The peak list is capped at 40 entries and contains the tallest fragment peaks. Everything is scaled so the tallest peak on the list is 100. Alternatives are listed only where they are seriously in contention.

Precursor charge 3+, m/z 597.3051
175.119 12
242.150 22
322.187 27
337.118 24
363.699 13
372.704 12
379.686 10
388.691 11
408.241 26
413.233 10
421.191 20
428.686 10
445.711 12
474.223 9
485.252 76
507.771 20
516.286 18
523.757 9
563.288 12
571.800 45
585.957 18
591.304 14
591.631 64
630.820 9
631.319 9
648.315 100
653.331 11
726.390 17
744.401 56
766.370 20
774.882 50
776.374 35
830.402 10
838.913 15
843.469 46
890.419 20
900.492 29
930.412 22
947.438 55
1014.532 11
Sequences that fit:
* LQARSSTVGNQYYFR, 99%
Chemical formula: C79H120N24O24
Calculated monoisotopic mass: 1788.8907 Da
Mass error: +1.5 ppm
Backbone bonds with an ion: 10 of 14
Precursor neutral mass: 1788.893 Da
Assigned peaks:
- 175.119: y1
- 242.150: b2
- 322.187: y2
- 363.699: b7-18(2+)
- 372.704: b7(2+)
- 388.691: y5(2+)
- 413.233: b8-18(2+)
- 445.711: y6(2+)
- 474.223: y7(2+)
- 485.252: y3
- 507.771: b10(2+)
- 523.757: y8(2+)
- 563.288: b11-17(2+)
- 571.800: b11(2+)
- 591.304: prec-18(3+)
- 591.631: prec-17(3+)
- 648.315: y4
- 653.331: b12(2+)
- 726.390: b7-18
- 744.401: b7
- 766.370: y13-17(2+)
- 774.882: y13(2+)
- 776.374: y5
- 830.402: y14-17(2+)
- 838.913: y14(2+)
- 843.469: b8
- 890.419: y6
- 900.492: b9
- 930.412: y7-17
- 947.438: y7
- 1014.532: b10

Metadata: Ions fragmented via HCD. Sample: chemically synthesised peptides.